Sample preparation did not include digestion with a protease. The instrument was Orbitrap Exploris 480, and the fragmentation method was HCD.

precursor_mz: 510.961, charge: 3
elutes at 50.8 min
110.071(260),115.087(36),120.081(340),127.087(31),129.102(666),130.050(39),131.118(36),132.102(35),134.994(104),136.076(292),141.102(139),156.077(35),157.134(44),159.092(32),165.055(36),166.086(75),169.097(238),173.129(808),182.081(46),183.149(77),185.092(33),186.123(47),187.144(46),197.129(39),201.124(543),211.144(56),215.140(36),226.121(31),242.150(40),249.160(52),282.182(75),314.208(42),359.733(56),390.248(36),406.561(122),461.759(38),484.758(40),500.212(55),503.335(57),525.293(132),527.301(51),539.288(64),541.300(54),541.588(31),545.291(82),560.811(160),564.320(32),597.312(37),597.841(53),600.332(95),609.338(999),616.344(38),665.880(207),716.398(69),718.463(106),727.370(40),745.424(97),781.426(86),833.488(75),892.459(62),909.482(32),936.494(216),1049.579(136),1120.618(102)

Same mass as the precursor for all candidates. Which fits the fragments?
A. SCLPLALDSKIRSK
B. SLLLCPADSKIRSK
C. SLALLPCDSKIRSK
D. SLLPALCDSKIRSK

D, namely SLLPALCDSKIRSK. Matches among the b and y ions: 5 for A, 9 for B, 8 for C and 14 for D.

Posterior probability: 0.99
Peaks accounted for:
m/z 129.102: y1-H2O
m/z 141.102: int(PA-CO)
m/z 169.097: int(PA)
m/z 173.129: a2
m/z 183.149: int(LP-CO)
m/z 201.124: b2
m/z 211.144: int(LP)
m/z 282.182: int(LPA)
m/z 314.208: b3
m/z 359.733: y6++
m/z 390.248: y3
m/z 406.561: y11+++
m/z 503.335: y4
m/z 525.293: y9++
m/z 560.811: y10++
m/z 600.332: y11-H2O++
m/z 609.338: y11++
m/z 665.880: y12++
m/z 718.463: y6
m/z 833.488: y7
m/z 936.494: y8
m/z 1049.579: y9
m/z 1120.618: y10